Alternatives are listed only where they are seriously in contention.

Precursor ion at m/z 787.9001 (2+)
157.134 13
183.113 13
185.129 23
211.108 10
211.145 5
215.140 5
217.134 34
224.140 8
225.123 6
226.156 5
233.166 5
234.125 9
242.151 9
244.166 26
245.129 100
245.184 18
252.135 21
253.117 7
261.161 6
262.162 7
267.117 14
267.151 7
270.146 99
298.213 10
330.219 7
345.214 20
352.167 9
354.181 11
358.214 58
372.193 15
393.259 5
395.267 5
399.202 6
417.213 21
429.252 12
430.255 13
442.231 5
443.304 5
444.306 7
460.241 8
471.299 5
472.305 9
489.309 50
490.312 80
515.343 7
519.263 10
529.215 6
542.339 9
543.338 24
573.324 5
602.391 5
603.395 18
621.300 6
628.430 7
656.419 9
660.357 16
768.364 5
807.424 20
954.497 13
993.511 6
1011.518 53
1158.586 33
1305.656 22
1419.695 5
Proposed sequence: [Acetyl]-LNFFGFFSLDTPK
Confidence: moderate
Runners-up: n/a
Neutral mass: 1573.786 Da
Fragment matches: 244.166: y2 +PK; 345.214: y3 +T; 460.241: y4 +D; 573.324: y5 +L; 660.357: y6 +S; 807.424: y7 +F; 954.497: y8 +F; 1011.518: y9 +G; 1158.586: y10 +F; 1305.656: y11 +F; 1419.695: y12 +N; 270.146: b2 +[Acetyl]-LN; 417.213: b3 +F; 621.300: b5 +FG; 768.364: b6 +F; 226.156: y2-H2O; 442.231: y4-H2O; 993.511: y9-H2O; 252.135: b2-H2O; 253.117: b2-NH3; 399.202: b3-H2O; 242.151: a2; 352.167: int(FFG)

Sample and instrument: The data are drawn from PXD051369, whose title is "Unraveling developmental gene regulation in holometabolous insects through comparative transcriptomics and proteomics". The sample under study is from Bombyx mori. The peptides come from proteins digested with trypsin. Instrument: Orbitrap Exploris 480; fragmentation: HCD.